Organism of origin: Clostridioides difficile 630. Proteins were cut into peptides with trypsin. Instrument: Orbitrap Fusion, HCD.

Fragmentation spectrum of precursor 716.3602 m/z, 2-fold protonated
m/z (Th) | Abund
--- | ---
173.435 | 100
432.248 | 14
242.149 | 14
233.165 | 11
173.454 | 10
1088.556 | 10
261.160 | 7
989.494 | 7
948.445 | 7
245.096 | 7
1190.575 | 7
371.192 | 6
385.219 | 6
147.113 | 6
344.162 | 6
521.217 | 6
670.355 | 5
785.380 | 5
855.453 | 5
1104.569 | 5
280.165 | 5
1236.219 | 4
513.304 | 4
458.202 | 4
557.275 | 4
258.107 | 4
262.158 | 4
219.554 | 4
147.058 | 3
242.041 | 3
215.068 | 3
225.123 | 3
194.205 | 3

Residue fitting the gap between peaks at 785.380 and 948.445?
The separation is 163.065, consistent with tyrosine (Y) at residue mass 163.063.

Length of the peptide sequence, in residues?
12 residues.

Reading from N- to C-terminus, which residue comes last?
Residue: lysine (K).

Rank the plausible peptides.
1) IQELYDLGDTHK, 99%

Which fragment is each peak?
147.113,y1
225.123,b2-NH3
242.149,b2
371.192,b3
385.219,y3
557.275,y5
670.355,y6
785.380,y7
948.445,y8
1190.575,y10